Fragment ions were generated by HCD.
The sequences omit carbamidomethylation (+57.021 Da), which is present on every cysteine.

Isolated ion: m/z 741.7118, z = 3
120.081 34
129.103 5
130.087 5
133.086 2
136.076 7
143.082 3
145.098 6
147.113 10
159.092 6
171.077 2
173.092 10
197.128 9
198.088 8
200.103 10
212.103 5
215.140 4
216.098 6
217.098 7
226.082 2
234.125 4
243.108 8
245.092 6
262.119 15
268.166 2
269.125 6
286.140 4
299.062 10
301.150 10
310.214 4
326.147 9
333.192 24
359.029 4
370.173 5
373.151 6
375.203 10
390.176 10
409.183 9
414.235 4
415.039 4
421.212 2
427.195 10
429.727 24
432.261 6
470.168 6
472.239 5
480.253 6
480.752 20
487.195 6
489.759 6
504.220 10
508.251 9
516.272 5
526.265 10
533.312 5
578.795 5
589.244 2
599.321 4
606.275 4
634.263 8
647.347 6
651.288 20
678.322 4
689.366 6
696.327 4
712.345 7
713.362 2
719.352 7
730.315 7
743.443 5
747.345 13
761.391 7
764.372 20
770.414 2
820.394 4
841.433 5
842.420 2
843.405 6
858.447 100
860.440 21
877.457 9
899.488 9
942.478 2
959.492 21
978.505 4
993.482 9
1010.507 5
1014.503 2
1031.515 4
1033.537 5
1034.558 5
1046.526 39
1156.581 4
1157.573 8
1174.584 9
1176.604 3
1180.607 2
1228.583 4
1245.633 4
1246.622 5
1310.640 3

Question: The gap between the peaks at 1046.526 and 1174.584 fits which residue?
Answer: It works out to 128.058, which fits glutamine (Q) (residue mass 128.059).

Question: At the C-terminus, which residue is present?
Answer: The residue is lysine (K).

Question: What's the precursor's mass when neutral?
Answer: Take the m/z, subtract 1.00728, multiply what remains by 3, and you get 2222.114 Da.

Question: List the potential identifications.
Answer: FNQNFLLTAQSTPNNTVWK
How sure: 0.99
Also possible: none found

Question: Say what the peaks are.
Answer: imm. F at 120.081; y(1)-18 at 129.103; y(1)-17 at 130.087; int(TA-28) at 145.098; y(1) at 147.113; imm. W at 159.092; int(TA) at 173.092; int(LT-18) at 197.128; int(QS-18) at 198.088; int(AQ) at 200.103; int(PN) at 212.103; int(LT) at 215.140; int(QS) at 216.098; a(2) at 234.125; int(NQ) at 243.108; b(2)-17 at 245.092; b(2) at 262.119; int(STP) at 286.140; int(TAQ) at 301.150; int(PNN) at 326.147; y(2) at 333.192; b(3)-17 at 373.151; int(NFL) at 375.203; b(3) at 390.176; int(LTAQ) at 414.235; y(7)-17(2+) at 421.212; int(TPNN) at 427.195; y(7)(2+) at 429.727; y(3) at 432.261; y(8)(2+) at 480.253; b(4)-17 at 487.195; b(4) at 504.220; int(PNNTV) at 526.265; y(4) at 533.312; y(10)-18(2+) at 578.795; b(5)-17 at 634.263; y(5) at 647.347; b(5) at 651.288; int(PNNTVW) at 712.345; b(6)-17 at 747.345; y(6) at 761.391; b(6) at 764.372; y(7) at 858.447; b(7) at 877.457; y(8) at 959.492; b(8) at 978.505; y(9) at 1046.526; y(10)-18 at 1156.581; y(10) at 1174.584; y(11) at 1245.633; b(11)-18 at 1246.622

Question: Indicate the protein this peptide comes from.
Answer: NTF2-related export protein 2 (NXT2, Q9NPJ8), residues 110 to 128.

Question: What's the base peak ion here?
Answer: The peak at m/z 858.447 is the ion y(7), which here means the last 7 residues (PNNTVWK), charge 1+.